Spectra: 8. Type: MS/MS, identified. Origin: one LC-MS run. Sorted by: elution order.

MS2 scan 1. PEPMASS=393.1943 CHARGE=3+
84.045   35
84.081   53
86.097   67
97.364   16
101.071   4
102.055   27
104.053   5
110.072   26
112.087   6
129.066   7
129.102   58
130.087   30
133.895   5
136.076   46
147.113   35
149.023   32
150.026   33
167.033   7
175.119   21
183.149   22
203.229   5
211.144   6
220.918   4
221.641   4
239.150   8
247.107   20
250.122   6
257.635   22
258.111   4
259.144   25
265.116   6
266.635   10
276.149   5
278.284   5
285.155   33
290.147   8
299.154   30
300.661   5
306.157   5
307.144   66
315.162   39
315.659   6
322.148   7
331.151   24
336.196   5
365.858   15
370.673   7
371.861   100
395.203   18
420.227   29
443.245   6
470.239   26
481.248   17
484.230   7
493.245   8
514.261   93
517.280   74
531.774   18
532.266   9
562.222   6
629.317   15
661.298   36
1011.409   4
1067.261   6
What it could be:
1. VREEM[+15.9949]PLGCK - 0.90
What each peak is: 84.05 -> immonium E-H2O, 84.08 -> immonium K-NH3, 86.10 -> immonium L/I, 102.06 -> immonium E, 104.05 -> immonium M, 112.09 -> immonium R-NH3, 129.10 -> y1-H2O+, 130.09 -> y1-NH3+, 147.11 -> y1+, 239.15 -> b2-NH3+, 250.12 -> y2+, 257.64 -> b4++, 259.14 -> y5++, 307.14 -> y3+, 322.15 -> b5-H2O++, 331.15 -> b5++, 370.67 -> b6-H2O++, 371.86 -> parent-CH4SO+++, 420.23 -> y4+, 514.26 -> b4+, 517.28 -> y5+, 661.30 -> b5+

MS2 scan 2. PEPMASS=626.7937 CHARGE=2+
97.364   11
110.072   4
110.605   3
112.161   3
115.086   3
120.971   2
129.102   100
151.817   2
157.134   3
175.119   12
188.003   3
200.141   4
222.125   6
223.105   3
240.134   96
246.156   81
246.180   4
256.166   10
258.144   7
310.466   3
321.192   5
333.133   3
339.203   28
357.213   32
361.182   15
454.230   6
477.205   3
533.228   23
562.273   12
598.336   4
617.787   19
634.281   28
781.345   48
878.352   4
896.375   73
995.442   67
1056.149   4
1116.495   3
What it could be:
1. EKVDFTGDDAR - 0.99
What each peak is: 175.12 -> y1+, 240.13 -> b2-H2O+, 246.16 -> y2+, 258.14 -> b2+, 339.20 -> b3-H2O+, 357.21 -> b3+, 361.18 -> y3+, 454.23 -> b4-H2O+, 533.23 -> y5+, 562.27 -> y10++, 617.79 -> parent-H2O++, 634.28 -> y6+, 781.35 -> y7+, 896.38 -> y8+, 995.44 -> y9+

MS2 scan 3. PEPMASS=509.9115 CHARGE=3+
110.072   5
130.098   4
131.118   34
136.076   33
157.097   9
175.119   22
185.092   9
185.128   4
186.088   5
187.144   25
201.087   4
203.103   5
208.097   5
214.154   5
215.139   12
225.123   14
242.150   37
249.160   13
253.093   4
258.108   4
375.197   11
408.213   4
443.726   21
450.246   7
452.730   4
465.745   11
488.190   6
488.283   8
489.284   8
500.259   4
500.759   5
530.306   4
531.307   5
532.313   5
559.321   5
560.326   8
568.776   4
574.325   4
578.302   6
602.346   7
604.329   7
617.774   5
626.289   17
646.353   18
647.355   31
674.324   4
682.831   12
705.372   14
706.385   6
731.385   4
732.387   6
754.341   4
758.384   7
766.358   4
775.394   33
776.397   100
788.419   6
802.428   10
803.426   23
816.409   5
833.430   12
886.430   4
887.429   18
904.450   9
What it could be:
1. YIDRDGTEQFQR - 0.99
What each peak is: 136.08 -> immonium Y, 175.12 -> y1+, 249.16 -> a2+, 450.25 -> y3+, 568.78 -> y9++, 578.30 -> y4+, 617.77 -> y10-NH3++, 626.29 -> y10++, 674.32 -> y11-NH3++, 682.83 -> y11++
Probably co-isolated: LQESALAER, 2+, precursor 508.77. Ions: 242.15 -> b2+, 375.20 -> y3+, 488.28 -> y4+, 559.32 -> y5+, 646.35 -> y6+, 775.39 -> y7+

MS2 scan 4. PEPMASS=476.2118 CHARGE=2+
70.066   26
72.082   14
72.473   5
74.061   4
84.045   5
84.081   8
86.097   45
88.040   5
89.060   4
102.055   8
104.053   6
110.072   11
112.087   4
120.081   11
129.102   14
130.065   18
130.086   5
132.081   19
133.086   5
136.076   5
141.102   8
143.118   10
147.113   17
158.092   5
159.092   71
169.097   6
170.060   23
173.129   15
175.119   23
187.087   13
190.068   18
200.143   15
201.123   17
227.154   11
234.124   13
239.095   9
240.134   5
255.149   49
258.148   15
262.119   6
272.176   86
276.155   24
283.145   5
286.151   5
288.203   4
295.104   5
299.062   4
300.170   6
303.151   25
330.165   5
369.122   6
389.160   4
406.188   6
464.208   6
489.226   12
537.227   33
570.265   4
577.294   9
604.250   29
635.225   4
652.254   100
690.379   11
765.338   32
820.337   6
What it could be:
1. WIDMCQR - 0.90
What each peak is: 84.05 -> immonium Q-NH3, 86.10 -> immonium L/I, 88.04 -> immonium D, 104.05 -> immonium M, 112.09 -> immonium R-NH3, 158.09 -> y1-NH3+, 159.09 -> immonium W, 175.12 -> y1+, 272.18 -> a2+, 286.15 -> y2-NH3+, 300.17 -> b2+, 389.16 -> y3-NH3+, 406.19 -> y3+, 537.23 -> y4+, 635.23 -> y5-NH3+, 652.25 -> y5+, 765.34 -> y6+

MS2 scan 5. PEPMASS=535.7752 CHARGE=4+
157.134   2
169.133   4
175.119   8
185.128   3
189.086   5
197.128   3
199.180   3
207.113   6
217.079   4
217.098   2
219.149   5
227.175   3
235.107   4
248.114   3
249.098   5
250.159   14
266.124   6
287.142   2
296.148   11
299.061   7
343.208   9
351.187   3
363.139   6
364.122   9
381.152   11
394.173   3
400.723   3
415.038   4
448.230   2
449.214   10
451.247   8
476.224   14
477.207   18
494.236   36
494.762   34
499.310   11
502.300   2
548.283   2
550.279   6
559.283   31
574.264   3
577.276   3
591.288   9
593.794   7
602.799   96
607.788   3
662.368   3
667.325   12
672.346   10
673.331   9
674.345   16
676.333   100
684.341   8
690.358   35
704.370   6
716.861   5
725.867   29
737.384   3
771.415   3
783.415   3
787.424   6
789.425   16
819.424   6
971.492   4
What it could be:
1. QHDIPVVFSESTVSDRPAR - 0.99
What each peak is: 169.13 -> internal PV-CO, 175.12 -> y1+, 189.09 -> internal ST, 197.13 -> internal PV, 207.11 -> internal FS-CO, 217.10 -> internal FS-H2O, 235.11 -> internal FS, 248.11 -> b2-H2O+, 249.10 -> b2-NH3+, 250.16 -> y4++, 266.12 -> b2+, 287.14 -> b5-H2O++, 296.15 -> b5++, 343.21 -> y3+, 351.19 -> y6++, 363.14 -> b3-H2O+, 364.12 -> b3-NH3+, 381.15 -> b3+, 400.72 -> y7++, 451.25 -> y8++, 476.22 -> b4-H2O+, 477.21 -> b4-NH3+, 494.24 -> b4+, 494.76 -> y9++, 499.31 -> y4+, 550.28 -> y10-H2O++, 559.28 -> y10++, 574.26 -> b5-NH3+, 591.29 -> b5+, 593.79 -> y11-H2O++, 602.80 -> y11++, 667.33 -> y12-H2O++, 672.35 -> b6-H2O+, 673.33 -> b6-NH3+, 676.33 -> y12++, 684.34 -> y6-NH3+, 690.36 -> b6+, 716.86 -> y13-H2O++, 725.87 -> y13++, 771.42 -> b7-H2O+, 783.42 -> y7-NH3+, 789.43 -> b7+, 971.49 -> y9-NH3+

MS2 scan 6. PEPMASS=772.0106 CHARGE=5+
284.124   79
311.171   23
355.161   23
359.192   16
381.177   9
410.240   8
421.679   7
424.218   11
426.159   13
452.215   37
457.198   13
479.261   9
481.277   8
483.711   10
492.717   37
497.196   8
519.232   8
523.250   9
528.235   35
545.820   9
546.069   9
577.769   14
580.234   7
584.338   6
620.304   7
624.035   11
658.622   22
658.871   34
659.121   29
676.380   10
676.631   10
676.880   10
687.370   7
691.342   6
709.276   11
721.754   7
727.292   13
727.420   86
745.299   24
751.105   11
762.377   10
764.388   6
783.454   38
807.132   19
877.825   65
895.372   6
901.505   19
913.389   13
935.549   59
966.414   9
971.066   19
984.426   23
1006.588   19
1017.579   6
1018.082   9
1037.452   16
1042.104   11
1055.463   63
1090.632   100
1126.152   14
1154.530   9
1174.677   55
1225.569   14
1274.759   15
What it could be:
1. EQGEATEPAAAVAPDAPAPAAAPVEAAKPQRPVLPKPDK - 0.90
What each peak is: 284.12 -> internal APD, 311.17 -> internal PAAA, 355.16 -> internal APDA, 359.19 -> y3+, 381.18 -> internal PDAP, 410.24 -> internal PAAAV, 426.16 -> b4-H2O+, 452.22 -> internal PDAPA, 479.26 -> internal PAPAAA, 481.28 -> internal PAAAVA, 497.20 -> b5-H2O+, 584.34 -> y5+, 624.04 -> y17+++, 727.29 -> b7-H2O+, 727.42 -> y21+++, 745.30 -> b7+, 751.11 -> y22+++, 783.45 -> y23+++, 807.13 -> y24+++, 877.83 -> y26+++, 895.37 -> b9-H2O+, 901.51 -> y27+++, 913.39 -> b9+, 935.55 -> y17++, 966.41 -> b10-H2O+, 971.07 -> y18++, 984.43 -> b10+, 1006.59 -> y19++, 1037.45 -> b11-H2O+, 1042.10 -> y20++, 1055.46 -> b11+, 1090.63 -> y21++, 1126.15 -> y22++, 1154.53 -> b12+, 1174.68 -> y23++, 1225.57 -> b13+, 1274.76 -> y11+

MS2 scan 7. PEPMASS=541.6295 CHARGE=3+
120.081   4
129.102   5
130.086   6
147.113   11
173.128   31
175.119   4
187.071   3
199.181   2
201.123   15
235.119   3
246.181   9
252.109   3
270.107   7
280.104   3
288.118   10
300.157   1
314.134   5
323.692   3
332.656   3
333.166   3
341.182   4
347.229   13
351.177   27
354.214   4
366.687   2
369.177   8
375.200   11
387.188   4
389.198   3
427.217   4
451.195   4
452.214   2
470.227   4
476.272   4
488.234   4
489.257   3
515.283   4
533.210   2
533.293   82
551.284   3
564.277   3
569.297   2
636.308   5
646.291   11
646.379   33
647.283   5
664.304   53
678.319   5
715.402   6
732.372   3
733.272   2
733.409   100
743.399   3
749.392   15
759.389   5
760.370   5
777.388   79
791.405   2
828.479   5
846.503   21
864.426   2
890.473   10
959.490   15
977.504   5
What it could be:
1. VNHPSEILSIGETVK - 0.99
What each peak is: 129.10 -> y1-H2O+, 130.09 -> y1-NH3+, 147.11 -> y1+, 173.13 -> internal LS-CO, 187.07 -> internal GE, 201.12 -> internal LS, 235.12 -> internal HP, 246.18 -> y2+, 252.11 -> internal NH, 270.11 -> internal GET-H2O, 288.12 -> internal GET, 300.16 -> internal IGE, 314.13 -> internal PSE, 323.69 -> y6++, 332.66 -> b6++, 333.17 -> b3-H2O+, 347.23 -> y3+, 351.18 -> b3+, 387.19 -> internal SIGE, 389.20 -> b7++, 427.22 -> internal PSEI, 451.20 -> internal HPSE, 476.27 -> y4+, 489.26 -> b9++, 515.28 -> y5-H2O+, 533.29 -> y5+, 636.31 -> a6+, 646.29 -> b6-H2O+, 646.38 -> y6+, 647.28 -> b6-NH3+, 664.30 -> b6+, 715.40 -> y7-H2O+, 733.41 -> y7+, 749.39 -> a7+, 777.39 -> b7+, 828.48 -> y8-H2O+, 890.47 -> b8+, 959.49 -> b9-H2O+, 977.50 -> b9+

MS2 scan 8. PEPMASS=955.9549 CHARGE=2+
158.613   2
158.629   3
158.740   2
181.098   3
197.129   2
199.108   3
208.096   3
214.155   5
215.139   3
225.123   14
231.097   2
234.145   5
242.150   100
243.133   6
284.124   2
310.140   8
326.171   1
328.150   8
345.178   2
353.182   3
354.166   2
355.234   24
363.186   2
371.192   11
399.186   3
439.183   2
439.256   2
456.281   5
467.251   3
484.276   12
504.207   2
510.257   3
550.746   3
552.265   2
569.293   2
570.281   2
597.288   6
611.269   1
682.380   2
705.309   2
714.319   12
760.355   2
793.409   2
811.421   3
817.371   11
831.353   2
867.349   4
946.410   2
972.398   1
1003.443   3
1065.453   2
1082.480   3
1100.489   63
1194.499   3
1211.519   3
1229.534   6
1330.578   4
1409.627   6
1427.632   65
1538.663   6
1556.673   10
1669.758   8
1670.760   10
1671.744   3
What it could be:
1. LQIEPTEPGEGYSFESK - 0.99
What each peak is: 181.10 -> internal PT-H2O, 199.11 -> internal PT, 214.16 -> a2+, 215.14 -> internal IE-CO, 225.12 -> b2-NH3+, 231.10 -> internal TE, 234.15 -> y2+, 242.15 -> b2+, 243.13 -> internal IE, 284.12 -> internal EPG, 310.14 -> internal EPT-H2O, 328.15 -> internal EPT, 345.18 -> y3-H2O+, 353.18 -> internal QIE-H2O, 355.23 -> b3+, 363.19 -> y3+, 371.19 -> internal QIE, 456.28 -> a4+, 467.25 -> b4-NH3+, 484.28 -> b4+, 504.21 -> internal PGEGY, 510.26 -> y4+, 550.75 -> y10++, 597.29 -> y5+, 611.27 -> internal PTEPGE, 682.38 -> b6+, 705.31 -> y13-H2O++, 714.32 -> y13++, 760.36 -> y6+, 793.41 -> b7-H2O+, 811.42 -> b7+, 817.37 -> y7+, 946.41 -> y8+, 1003.44 -> y9+, 1082.48 -> y10-H2O+, 1100.49 -> y10+, 1211.52 -> y11-H2O+, 1229.53 -> y11+, 1330.58 -> y12+, 1409.63 -> y13-H2O+, 1427.63 -> y13+, 1538.66 -> y14-H2O+, 1556.67 -> y14+, 1669.76 -> y15+, 1670.76 -> y15+ M+1

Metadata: The sample was prepared from Paracoccus denitrificans SD1. Recorded for this sample: material: cells. Digestion enzyme: trypsin. Spectra were recorded on Orbitrap Exploris 480 using HCD fragmentation.